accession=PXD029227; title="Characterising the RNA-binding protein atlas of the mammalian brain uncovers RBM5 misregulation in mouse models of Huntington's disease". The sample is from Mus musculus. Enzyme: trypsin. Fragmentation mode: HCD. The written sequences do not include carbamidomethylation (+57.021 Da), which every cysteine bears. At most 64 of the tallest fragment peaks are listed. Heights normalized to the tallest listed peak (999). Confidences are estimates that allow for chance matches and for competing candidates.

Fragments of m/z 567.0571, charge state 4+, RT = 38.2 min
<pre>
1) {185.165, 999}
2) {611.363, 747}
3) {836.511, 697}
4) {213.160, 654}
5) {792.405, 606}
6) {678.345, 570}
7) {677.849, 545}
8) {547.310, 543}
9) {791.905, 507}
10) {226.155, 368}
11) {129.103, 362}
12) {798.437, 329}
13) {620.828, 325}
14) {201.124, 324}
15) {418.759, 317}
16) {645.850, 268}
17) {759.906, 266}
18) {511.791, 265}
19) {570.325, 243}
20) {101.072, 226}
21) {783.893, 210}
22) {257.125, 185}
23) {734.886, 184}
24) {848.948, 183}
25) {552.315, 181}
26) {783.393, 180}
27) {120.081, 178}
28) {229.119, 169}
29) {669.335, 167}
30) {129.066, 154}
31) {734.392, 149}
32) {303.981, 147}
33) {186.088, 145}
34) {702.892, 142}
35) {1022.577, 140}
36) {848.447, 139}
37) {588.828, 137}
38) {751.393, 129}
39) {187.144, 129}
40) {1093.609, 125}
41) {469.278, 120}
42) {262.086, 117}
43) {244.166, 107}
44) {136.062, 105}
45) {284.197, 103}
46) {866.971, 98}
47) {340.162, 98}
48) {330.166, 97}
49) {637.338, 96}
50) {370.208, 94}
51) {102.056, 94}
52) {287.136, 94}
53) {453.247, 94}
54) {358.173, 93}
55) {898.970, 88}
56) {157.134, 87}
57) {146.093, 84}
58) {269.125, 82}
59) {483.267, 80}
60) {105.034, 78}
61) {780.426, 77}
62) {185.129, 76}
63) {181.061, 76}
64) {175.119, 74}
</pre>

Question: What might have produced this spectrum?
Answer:
1) VLAGQTLDINM[Oxidation]AGEPKPNRPK	99%

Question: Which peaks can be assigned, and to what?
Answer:
y2: 244.166
y5: 611.363
y7: 836.511
y7++: 418.759
y9: 1022.577
y9++: 511.791
y10: 1093.609
y10++: 547.310
y11++: 620.828
y12++: 677.849
y13++: 734.392
y14++: 791.905
y15++: 848.447
y16++: 898.970
b2: 213.160
b3: 284.197
b5: 469.278
b6: 570.325
b8: 798.437
y1-H2O: 129.103
y2-H2O: 226.155
y11-CH4SO++: 588.828
y12-CH4SO++: 645.850
y12-NH3++: 669.335
y14-CH4SO++: 759.906
y14-NH3++: 783.393
y16-CH4SO++: 866.971
b6-H2O: 552.315
b8-H2O: 780.426
a2: 185.165
internal AG: 129.066
internal LA-CO: 157.134
internal LA: 185.129
internal GQ: 186.088
internal LD-CO: 201.124
internal LD: 229.119
internal AGQ: 257.125
internal NM[Oxidation]: 262.086
internal GQT-H2O: 269.125
internal GQT: 287.136
internal TLD: 330.166
internal AGQT: 358.173
internal LAGQ: 370.208
Q immonium: 101.072
E immonium: 102.056
y12++ 13C: 678.345
y14-NH3++ 13C: 783.893
y14++ 13C: 792.405
y15++ 13C: 848.948